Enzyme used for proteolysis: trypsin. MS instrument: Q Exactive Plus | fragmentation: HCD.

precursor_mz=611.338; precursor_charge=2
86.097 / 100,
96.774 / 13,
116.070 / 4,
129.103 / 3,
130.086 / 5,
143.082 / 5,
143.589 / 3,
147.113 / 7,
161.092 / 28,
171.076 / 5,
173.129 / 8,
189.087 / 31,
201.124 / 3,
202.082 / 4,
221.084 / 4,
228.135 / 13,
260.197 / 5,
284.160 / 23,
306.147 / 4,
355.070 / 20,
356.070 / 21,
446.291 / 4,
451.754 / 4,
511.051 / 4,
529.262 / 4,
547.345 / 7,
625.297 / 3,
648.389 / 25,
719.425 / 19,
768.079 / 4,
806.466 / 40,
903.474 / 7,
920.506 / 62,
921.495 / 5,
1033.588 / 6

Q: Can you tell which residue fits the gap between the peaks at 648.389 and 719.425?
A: The gap equals 71.036 and corresponds to alanine (A), which has a residue mass of 71.037.

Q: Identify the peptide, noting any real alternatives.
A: TSINSATTSVIK
Match confidence: 99%

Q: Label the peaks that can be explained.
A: L/I immonium (86.097), y1-H2O (129.103), y1-NH3 (130.086), y1 (147.113), a2 (161.092), b2-H2O (171.076), int. SI-CO (173.129), b2 (189.087), int. SI (201.124), int. NS (202.082), int. IN (228.135), y2 (260.197), b3-H2O (284.160), y9-H2O²⁺ (451.754), y5 (547.345), y6 (648.389), y7 (719.425), y8 (806.466), y9-NH3 (903.474), y9 (920.506), y10 (1033.588)

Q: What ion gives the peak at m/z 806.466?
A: The m/z 806.466 peak is y8, meaning the last 8 residues (SATTSVIK), charge 1+.

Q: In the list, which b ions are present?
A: b2.

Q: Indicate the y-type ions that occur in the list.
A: y1, y2, y5, y6, y7, y8, y9 and y10.